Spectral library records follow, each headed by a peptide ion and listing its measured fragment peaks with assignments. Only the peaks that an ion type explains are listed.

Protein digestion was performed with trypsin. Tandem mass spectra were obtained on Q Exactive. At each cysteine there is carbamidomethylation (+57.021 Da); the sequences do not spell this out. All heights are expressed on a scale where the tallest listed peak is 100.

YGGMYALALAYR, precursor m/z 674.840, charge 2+
(104.05,6) <M immonium>
(136.08,100) <Y immonium>
(175.12,38) <y1>
(185.13,7) <internal AL>
(221.09,25) <b2>
(256.16,6) <internal ALA>
(278.11,77) <b3>
(338.18,6) <y2>
(409.22,8) <y3>
(522.30,24) <y4>
(593.34,42) <y5>
(706.43,56) <y6>
(777.46,82) <y7>
(940.53,78) <y8>
(1128.58,11) <y10>
(1129.59,12) <y10 iso1>
(1185.60,28) <y11>
Probability: 99%

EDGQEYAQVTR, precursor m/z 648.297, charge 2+
(101.07,17) <Q immonium>
(136.07,13) <Y immonium>
(175.12,47) <y1>
(186.09,22) <internal GQ>
(217.08,6) <a2>
(227.07,29) <b2-H2O>
(240.10,30) <internal QE-H2O>
(258.11,18) <internal QE>
(276.17,27) <y2>
(301.11,27) <internal DGQ>
(375.24,29) <y3>
(412.14,19) <b4-H2O>
(503.29,34) <y4>
(541.19,14) <b5-H2O>
(574.33,94) <y5>
(737.39,100) <y6>
(866.44,83) <y7>
(1034.48,7) <y9-NH3>
(1051.51,25) <y9>
Probability: 99%